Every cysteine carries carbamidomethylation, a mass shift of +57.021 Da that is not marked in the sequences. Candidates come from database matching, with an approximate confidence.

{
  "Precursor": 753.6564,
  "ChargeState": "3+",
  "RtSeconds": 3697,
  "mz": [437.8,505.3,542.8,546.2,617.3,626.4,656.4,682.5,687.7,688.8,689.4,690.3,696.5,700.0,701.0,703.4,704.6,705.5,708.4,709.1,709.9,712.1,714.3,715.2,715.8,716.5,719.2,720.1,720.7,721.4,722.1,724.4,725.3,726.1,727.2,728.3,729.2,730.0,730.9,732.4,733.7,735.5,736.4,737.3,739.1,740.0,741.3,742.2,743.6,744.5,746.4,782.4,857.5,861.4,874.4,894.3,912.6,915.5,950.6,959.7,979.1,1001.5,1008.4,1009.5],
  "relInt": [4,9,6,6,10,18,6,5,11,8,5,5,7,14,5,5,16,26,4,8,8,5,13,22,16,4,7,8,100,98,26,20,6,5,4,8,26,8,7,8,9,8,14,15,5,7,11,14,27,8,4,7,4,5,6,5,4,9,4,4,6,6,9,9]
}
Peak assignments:
546.2	y4
617.3	y5
626.4	y10^2
700.0	y11^2
714.3	b8-18
720.7	p-98^3
728.3	y6-18
732.4	b8
746.4	y6
861.4	b9
874.4	y7
915.5	y15^2
1008.4	b10
Rank 1: ASVGDSSQEFS[Phospho]PIQEAQQDR
Probability: 99%
Alternative assignments: none
Mods: phosphorylation on S11 | Formula: C89H140N27O40P | Matched intensity: 27% | Bonds covered: 8 of 19 | Protein: AP-4 complex accessory subunit RUSC2 (Rusc2, Q80U22) | Taxon: Mus musculus

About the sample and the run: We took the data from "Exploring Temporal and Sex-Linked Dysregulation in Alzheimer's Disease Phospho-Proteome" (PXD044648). Organism of origin: Mus musculus. Recorded for this sample: material: hippocampus; time: 9 months of age; extract: TiO2-enriched phosphopeptides. Digested with trypsin. The spectra come from LTQ Orbitrap Elite, and fragmentation was by CID. Fragment masses are of low resolution, good to about 0.5 m/z.